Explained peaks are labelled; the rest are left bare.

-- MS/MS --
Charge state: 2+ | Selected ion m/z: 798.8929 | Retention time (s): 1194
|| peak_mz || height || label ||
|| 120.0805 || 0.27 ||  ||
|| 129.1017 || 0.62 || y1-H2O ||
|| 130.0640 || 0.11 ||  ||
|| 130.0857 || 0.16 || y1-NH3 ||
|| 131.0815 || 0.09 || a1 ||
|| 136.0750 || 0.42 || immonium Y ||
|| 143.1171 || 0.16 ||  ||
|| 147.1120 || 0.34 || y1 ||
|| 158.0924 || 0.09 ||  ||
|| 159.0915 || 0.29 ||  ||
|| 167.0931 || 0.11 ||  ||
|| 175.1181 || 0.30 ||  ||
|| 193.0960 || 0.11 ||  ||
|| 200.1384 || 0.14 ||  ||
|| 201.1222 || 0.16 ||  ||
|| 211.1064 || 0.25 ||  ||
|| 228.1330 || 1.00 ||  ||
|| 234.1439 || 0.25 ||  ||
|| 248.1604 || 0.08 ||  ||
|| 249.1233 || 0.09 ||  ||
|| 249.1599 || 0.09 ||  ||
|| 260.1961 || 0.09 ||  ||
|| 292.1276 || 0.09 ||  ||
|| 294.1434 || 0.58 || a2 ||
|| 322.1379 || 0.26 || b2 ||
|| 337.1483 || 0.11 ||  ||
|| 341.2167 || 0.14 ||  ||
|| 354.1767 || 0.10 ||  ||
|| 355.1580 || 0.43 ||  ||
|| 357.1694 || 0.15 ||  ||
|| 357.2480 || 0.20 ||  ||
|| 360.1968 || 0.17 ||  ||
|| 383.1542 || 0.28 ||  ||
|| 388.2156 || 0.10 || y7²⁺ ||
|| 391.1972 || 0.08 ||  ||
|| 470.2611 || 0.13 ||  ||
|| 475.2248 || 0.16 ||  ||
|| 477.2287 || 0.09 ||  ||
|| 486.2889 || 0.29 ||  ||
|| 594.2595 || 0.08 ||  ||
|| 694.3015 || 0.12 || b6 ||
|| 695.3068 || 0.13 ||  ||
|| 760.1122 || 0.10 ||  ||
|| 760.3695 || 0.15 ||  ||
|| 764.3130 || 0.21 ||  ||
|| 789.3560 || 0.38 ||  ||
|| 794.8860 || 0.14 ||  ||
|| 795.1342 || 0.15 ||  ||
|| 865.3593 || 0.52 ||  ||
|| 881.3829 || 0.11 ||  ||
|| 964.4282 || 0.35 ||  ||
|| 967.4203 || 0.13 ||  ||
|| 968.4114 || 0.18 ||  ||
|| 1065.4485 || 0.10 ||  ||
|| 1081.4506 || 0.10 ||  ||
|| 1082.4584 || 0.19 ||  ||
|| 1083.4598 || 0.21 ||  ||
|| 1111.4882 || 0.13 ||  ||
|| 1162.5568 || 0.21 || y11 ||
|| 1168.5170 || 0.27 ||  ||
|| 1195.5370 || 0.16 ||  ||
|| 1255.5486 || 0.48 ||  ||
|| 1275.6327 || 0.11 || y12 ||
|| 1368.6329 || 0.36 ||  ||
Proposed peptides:
1) [Carbamidomethyl]-TYISGDQLSVDDVK, probability 35%

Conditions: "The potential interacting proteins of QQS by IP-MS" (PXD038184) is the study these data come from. Sample origin: Arabidopsis thaliana. Recorded for this sample: material: anthers; time: flower stage 12-15; extract: immunoprecipitate. The proteins had been digested by trypsin. The instrument was LTQ, and the fragmentation method was HCD.